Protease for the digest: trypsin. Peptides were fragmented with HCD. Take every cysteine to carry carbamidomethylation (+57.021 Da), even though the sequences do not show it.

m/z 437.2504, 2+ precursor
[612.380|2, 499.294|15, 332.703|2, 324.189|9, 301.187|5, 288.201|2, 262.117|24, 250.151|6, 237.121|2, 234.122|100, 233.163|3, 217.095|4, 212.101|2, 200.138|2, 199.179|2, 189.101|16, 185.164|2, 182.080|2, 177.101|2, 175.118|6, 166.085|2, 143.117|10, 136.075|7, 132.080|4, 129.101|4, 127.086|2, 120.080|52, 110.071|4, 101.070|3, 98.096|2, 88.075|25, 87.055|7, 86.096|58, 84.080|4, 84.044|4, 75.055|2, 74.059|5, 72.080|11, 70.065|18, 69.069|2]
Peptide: not identified
Observed mass: 872.486 Da